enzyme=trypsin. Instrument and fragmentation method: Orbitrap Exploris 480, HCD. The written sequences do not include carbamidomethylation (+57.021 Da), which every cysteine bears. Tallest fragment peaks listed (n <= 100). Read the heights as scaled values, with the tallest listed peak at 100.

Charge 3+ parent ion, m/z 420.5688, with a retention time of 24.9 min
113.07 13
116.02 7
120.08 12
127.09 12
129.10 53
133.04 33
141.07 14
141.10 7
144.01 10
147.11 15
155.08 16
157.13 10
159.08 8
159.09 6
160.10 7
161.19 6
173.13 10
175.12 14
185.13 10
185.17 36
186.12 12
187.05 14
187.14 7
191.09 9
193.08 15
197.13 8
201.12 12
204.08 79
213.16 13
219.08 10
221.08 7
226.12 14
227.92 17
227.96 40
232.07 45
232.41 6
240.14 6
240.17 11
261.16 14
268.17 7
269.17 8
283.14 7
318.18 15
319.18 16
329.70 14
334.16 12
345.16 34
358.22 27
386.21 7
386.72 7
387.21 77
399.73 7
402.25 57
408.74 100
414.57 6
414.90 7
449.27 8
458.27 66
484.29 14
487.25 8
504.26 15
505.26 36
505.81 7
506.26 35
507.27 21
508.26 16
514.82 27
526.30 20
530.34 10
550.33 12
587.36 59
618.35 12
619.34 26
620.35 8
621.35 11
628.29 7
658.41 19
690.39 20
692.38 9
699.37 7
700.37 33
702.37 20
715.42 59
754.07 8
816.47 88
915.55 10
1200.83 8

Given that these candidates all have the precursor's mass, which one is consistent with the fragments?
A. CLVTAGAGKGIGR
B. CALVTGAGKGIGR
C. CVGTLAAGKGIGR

Which one? B, CALVTGAGKGIGR. Match counts for b and y ions: 9 for A, 16 for B and 7 for C.

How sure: very high, 99%
Assignments:
- 175.12: y_1
- 402.25: y_4
- 530.34: y_5
- 587.36: y_6
- 658.41: y_7
- 329.70: y_7 2+
- 715.42: y_8
- 358.22: y_8 2+
- 816.47: y_9
- 408.74: y_9 2+
- 915.55: y_10
- 458.27: y_10 2+
- 514.82: y_11 2+
- 550.33: y_12 2+
- 232.07: b_2
- 345.16: b_3
- 399.73: y_9-H2O 2+
- 449.27: y_10-H2O 2+
- 505.81: y_11-H2O 2+
- 133.04: a_1
- 204.08: a_2
- 414.57: parent-H2O 3+
- 414.90: parent-NH3 3+
- 141.07: int(TG-H2O)
- 157.13: int(AL-CO)
- 159.08: int(TG)
- 173.13: int(VT-CO)
- 185.13: int(AL)
- 185.17: int(LV-CO)
- 186.12: int(GK)
- 201.12: int(VT)
- 213.16: int(LV)